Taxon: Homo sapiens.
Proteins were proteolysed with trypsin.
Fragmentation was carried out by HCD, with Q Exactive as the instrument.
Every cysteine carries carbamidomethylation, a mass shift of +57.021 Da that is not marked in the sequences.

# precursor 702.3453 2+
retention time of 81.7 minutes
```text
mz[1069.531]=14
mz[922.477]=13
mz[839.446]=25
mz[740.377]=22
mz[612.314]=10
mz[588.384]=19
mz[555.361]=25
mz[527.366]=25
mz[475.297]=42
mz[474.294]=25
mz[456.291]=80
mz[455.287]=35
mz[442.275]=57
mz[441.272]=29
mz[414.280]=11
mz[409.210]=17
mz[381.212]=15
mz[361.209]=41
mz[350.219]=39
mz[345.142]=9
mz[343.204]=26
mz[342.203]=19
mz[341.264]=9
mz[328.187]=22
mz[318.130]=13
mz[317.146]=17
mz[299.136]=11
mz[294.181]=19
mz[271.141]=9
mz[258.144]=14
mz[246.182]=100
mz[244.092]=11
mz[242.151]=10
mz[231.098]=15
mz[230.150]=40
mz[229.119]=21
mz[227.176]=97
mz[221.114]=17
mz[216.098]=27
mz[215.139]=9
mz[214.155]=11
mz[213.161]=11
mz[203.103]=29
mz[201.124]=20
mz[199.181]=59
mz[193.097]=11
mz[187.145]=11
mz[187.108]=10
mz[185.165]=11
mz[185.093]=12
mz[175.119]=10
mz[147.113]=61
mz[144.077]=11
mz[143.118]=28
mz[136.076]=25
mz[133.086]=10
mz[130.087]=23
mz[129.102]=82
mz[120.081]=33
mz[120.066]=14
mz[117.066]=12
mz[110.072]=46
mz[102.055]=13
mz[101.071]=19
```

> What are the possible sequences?
VLHFDQVTENTT
P(correct): 0.99

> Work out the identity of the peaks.
110.072: imm. H
350.219: b3+
120.081: imm. F
203.103: y2-H2O+
839.446: b7+
740.377: b6+
101.071: imm. Q
221.114: y2+
317.146: y3-H2O+
120.066: y1+
1069.531: b9+
102.055: y1-H2O+
922.477: b8-H2O+
318.130: y3-NH3+
185.165: a2+
213.161: b2+
612.314: b5+
345.142: int TEN